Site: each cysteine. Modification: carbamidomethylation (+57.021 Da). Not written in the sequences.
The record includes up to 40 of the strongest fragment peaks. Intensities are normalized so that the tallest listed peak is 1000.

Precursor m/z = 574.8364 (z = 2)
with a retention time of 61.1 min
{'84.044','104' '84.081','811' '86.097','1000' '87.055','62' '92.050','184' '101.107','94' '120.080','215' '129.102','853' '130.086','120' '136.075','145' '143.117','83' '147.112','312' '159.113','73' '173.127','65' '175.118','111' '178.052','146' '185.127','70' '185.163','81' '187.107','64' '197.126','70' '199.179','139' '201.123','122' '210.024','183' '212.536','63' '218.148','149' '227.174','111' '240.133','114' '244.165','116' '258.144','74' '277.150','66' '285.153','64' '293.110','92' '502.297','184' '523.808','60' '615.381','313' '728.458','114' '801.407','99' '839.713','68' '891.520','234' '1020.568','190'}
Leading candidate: KEYILGNLAK, 0.99
Elemental formula: C53H89N13O15 | Backbone bonds with an ion: 7 of 9 | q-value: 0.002 | Residues the ladder does not order: G6-L8
Peaks accounted for: immonium E-H2O 84.04; immonium K-NH3 84.08; immonium L/I 86.10; immonium N 87.06; a1+ 101.11; y1-H2O+ 129.10; y1-NH3+ 130.09; immonium Y 136.08; y1+ 147.11; int LA 185.13; int IL-CO 199.18; y2-NH3+ 201.12; y2+ 218.15; int IL 227.17; b2-H2O+ 240.13; b2+ 258.14; int LGN 285.15; int EY 293.11; y5+ 502.30; y6+ 615.38; y7+ 728.46; b7-NH3+ 801.41; y8+ 891.52; y9+ 1020.57

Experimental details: Recorded for this sample: organism: bacterioplankton community (unclassified bacteria); material: seawater, 0.2-3 µm filter fraction (free-living bacteria); setting: coastal North Sea, 1 m depth, spring phytoplankton bloom; time: sampling day 7; time of day: 9 pm (late); fraction: gel slice 20. Protein digestion was performed with trypsin. Instrument used: Q Exactive. Fragmentation used: HCD.